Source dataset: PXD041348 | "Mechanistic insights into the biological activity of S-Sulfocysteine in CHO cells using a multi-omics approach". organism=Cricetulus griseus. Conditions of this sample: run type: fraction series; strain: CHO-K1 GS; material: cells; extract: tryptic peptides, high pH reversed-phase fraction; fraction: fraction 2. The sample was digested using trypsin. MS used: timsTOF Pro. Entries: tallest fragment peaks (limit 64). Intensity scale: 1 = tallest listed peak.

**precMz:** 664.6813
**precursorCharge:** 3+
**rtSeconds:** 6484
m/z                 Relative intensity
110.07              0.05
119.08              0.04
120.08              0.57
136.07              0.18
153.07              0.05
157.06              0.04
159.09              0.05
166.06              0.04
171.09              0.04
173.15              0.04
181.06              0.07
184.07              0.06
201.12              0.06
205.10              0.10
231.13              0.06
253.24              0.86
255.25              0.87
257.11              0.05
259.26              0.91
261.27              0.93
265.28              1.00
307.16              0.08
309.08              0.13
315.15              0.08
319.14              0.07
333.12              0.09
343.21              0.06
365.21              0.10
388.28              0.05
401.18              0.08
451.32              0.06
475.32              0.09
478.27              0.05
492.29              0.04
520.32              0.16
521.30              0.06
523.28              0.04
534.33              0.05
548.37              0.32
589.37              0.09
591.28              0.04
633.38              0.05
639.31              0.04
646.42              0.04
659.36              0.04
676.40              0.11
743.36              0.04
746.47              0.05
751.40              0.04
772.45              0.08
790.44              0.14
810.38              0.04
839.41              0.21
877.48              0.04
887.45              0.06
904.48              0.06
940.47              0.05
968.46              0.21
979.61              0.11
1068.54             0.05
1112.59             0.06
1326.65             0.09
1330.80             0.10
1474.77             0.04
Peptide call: (+304.21)-GINSNNLESQLQATQA
Confidence in the match: 60%
Fragment matches: b2 475.32, b3 589.37, b4-NH3 659.36, b4 676.40, b5 790.44, b6-NH3 887.45, b6 904.48, b11 1474.77